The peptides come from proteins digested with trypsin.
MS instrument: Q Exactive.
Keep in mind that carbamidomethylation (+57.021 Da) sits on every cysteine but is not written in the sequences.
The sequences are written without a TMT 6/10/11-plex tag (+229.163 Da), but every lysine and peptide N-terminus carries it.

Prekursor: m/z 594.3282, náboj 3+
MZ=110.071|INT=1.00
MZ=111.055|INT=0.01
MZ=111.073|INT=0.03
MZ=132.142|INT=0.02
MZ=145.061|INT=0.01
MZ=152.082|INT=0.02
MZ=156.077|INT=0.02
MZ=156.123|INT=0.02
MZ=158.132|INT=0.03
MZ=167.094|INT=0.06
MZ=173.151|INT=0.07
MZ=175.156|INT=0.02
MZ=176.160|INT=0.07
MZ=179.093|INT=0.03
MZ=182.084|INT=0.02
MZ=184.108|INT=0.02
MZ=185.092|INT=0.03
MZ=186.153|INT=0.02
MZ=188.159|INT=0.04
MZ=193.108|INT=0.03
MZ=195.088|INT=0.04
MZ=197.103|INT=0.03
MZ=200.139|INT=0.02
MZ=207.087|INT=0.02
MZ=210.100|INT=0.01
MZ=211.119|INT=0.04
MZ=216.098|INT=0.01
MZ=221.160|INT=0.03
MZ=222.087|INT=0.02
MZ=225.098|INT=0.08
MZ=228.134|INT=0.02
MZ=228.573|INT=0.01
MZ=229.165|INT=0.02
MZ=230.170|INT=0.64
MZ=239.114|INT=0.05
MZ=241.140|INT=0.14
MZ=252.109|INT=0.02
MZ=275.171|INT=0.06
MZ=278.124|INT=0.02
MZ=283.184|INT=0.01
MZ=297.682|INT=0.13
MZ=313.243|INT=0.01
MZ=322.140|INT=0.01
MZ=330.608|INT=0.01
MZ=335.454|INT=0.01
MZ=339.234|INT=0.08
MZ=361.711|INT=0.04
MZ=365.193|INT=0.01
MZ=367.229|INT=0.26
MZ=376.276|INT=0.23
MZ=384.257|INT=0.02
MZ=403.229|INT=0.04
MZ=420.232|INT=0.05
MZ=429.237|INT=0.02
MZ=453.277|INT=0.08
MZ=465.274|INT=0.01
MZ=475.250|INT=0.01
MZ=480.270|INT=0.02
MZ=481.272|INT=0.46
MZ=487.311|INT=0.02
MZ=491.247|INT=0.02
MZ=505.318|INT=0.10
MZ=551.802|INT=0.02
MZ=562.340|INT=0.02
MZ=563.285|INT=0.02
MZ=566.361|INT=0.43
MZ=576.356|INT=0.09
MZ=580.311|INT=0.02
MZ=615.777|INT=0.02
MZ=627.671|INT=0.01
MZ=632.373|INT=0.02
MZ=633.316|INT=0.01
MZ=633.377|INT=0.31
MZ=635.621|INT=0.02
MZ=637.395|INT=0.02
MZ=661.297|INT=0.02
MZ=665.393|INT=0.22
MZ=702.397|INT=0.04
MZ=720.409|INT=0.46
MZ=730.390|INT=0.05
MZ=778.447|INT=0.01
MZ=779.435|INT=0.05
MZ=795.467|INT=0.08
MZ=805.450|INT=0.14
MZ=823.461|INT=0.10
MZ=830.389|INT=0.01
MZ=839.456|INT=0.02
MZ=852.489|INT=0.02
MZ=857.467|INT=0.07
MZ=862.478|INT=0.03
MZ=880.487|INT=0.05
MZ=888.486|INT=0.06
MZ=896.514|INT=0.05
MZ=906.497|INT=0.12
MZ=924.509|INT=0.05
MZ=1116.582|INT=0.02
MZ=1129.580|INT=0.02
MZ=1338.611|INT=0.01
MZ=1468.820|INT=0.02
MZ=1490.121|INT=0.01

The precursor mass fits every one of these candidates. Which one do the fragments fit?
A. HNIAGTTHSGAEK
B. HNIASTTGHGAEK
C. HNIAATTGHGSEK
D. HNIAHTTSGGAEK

Answer: A
Ion matches (b and y): 16 for A, 10 for B, 8 for C and 10 for D.

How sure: 0.99
Peak annotations:
mz,ion
376.276,y1
505.318,y2
576.356,y3
633.377,y4
720.409,y5
857.467,y6
429.237,y6++
1116.582,y9
367.229,b1
481.272,b2
241.140,b2++
297.682,b3++
665.393,b4
361.711,b5++
823.461,b6
924.509,b7
487.311,y2-H2O
702.397,y5-H2O
839.456,y6-H2O
420.232,y6-H2O++
805.450,b6-H2O
403.229,b6-H2O++
906.497,b7-H2O
339.234,a1
453.277,a2
566.361,a3
637.395,a4
795.467,a6
896.514,a7
145.061,int SG
197.103,int HS-CO
200.139,int NI-CO
207.087,int HS-H2O
211.119,int TH-CO
216.098,int SGA
225.098,int HS
228.134,int NI
239.114,int TH
110.071,Imm-H
230.170,tag ion
111.073,Imm-H 13C